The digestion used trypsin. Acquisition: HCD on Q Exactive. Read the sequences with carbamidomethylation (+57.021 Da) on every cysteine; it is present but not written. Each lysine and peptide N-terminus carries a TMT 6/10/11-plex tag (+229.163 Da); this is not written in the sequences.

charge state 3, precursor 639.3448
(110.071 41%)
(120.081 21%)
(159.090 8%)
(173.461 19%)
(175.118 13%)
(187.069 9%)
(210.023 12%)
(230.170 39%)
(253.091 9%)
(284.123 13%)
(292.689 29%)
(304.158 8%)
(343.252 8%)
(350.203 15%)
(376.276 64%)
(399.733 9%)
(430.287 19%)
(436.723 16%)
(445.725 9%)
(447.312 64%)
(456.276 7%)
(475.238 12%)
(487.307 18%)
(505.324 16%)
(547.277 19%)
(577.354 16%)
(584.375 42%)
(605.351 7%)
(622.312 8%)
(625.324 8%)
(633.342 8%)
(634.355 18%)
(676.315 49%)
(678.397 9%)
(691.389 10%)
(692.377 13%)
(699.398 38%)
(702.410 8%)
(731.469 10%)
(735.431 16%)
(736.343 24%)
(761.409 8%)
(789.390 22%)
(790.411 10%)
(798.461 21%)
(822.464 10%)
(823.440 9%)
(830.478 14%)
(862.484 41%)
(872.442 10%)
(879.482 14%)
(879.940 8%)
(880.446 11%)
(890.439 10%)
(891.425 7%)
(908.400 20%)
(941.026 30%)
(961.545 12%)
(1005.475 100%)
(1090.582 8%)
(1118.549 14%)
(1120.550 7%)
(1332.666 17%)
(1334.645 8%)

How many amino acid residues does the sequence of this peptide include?
Length: 13 residues.

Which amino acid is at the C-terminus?
Lysine, written K.

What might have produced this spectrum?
{"GMEELTDIVDHAK": "very high"}

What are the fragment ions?
1005.475,b7
447.312,y2
376.276,y1
676.315,b4
584.375,y3
110.071,immonium H
230.170,intact tag
699.398,y4
292.689,y3++
789.390,b5
798.461,y5
547.277,b3
430.287,y2-NH3
1332.666,b10
350.203,y4++
1118.549,b8
872.442,b6-H2O
890.439,b6
399.733,y5++
253.091,int DH
761.409,a5
633.342,precursor-H2O+++
456.276,y6++

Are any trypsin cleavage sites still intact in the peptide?
None.

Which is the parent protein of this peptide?
NADH dehydrogenase [ubiquinone] 1 alpha subcomplex subunit 6 (At3g12260, Q9LHI0), residues 82 to 94.

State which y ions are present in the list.
y1, y2, y3, y4, y5 and y6.

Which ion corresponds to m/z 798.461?
The ion at m/z 798.461 is y5, corresponding to the last 5 residues (VDHAK), charge 1+.